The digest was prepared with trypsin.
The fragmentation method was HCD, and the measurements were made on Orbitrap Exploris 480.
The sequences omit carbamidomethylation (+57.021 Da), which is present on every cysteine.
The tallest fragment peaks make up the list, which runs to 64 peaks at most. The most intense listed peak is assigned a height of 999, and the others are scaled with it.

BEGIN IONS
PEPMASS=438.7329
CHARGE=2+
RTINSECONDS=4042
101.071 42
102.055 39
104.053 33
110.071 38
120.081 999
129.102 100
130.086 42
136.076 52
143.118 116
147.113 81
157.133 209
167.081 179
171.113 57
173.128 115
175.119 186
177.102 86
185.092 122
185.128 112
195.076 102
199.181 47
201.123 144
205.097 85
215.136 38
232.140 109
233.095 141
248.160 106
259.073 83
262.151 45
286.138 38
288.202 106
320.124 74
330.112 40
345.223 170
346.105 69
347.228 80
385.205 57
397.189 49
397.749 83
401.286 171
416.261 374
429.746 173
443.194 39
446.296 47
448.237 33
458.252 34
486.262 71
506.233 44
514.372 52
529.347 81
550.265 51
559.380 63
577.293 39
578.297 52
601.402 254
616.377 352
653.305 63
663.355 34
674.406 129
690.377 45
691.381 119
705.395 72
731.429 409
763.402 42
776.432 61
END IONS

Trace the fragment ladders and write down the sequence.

Precursor m/z = 438.7329, charge = 2+, neutral mass = 875.451 Da.

In the y series, reading runs from the C-terminus and begins at water plus a proton (19.018):
y1 175.119: +156.101 = R
y2 232.140: +57.021 = G
y3 345.223: +113.083 = L/I
y4 416.261: +71.038 = A
y5 529.347: +113.086 = L/I
y6 616.377: +87.030 = S
Between the last y ion and the whole peptide (MH+): 260.08 = perhaps E + M (order unknown)

These steps get as far as {260.08}SLALGR, leaving the gaps open. Leu and Ile weigh the same, so both are written L.

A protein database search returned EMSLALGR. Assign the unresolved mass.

260.08 Da is EM, whose residues add up to 260.083.
Calculated mass 875.453 Da; observed 875.451 Da.

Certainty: 99%
Fragment annotation: y4 at 416.26, y6 at 616.38, y1 at 175.12, y3 at 345.22, a2 at 233.10, y2 at 232.14, y5 at 529.35, a3 at 320.12, b3-H2O at 330.11, b4-H2O at 443.19, a1 at 102.06, M immonium at 104.05